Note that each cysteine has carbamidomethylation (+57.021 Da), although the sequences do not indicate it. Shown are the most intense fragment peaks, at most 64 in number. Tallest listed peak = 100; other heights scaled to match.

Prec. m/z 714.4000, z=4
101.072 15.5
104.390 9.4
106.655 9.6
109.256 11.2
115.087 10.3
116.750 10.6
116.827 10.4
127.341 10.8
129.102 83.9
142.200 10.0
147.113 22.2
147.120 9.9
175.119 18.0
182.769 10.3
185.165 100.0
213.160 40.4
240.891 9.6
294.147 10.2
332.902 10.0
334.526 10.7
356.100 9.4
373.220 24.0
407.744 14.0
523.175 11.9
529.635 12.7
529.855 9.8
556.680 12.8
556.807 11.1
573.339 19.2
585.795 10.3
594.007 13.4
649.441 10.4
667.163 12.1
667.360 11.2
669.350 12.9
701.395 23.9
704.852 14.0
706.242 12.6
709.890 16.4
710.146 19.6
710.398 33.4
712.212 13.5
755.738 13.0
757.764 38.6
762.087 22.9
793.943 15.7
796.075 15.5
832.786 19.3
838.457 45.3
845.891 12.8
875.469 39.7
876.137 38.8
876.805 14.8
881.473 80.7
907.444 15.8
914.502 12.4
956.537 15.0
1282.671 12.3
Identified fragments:
m/z 175.119: y1
m/z 373.220: y3
m/z 573.339: y5
m/z 701.395: y6
m/z 407.744: y7²⁺
m/z 793.943: y14²⁺
m/z 529.635: y14³⁺
m/z 838.457: y22³⁺
m/z 881.473: y23³⁺
m/z 914.502: y24³⁺
m/z 213.160: b2
m/z 669.350: b12-H2O²⁺
m/z 185.165: a2
m/z 709.890: prec-H2O⁴⁺
m/z 710.146: prec-NH3⁴⁺
m/z 101.072: Q immonium
m/z 710.398: prec-NH3⁴⁺ M+1
Peptide matches:
  IVENEKINAEKSSKQKVDLQSLPTR: 90%
Mods: none
Mass error: +5.2 ppm
Cleavages seen: 9 of 24
Order not shown by the fragments: N4-K11, S12-D18, S21-L22, P23-T24

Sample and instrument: The sample was prepared from Homo sapiens. The sample: strain: K562; material: nuclear fraction; extract: total protein; method: nanoLC-MS/MS Q Exactive Plus, data-dependent; fraction: unfractionated. Enzyme used for proteolysis: trypsin. Fragmented by HCD.